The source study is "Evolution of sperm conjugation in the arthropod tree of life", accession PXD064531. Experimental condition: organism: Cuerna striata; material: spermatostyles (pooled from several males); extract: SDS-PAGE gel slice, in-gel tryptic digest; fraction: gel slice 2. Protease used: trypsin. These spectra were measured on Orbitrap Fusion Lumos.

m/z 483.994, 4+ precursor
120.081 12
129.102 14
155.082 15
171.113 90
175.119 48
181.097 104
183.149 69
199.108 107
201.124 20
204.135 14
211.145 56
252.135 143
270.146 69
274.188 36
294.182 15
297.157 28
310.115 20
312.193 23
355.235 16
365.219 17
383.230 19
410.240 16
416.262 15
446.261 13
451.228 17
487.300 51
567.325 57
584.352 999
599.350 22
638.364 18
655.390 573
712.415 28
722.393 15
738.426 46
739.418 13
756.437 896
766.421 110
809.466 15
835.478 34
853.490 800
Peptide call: GDHLAGEEGRPSGAPLDVR
Reliability: low
Not ruled out: n/a
Observed mass: 1931.947 Da
Interpreted peaks: 175.119 = y1, 274.188 = y2, 310.115 = b3, 599.350 = y5
Apparently also in the isolation window: IPTAPAQLR (2+), giving 211.145 = b2, 312.193 = b3, 383.230 = b4, 416.262 = y3, 487.300 = y4, 584.352 = y5, 655.390 = y6, 756.437 = y7, 853.490 = y8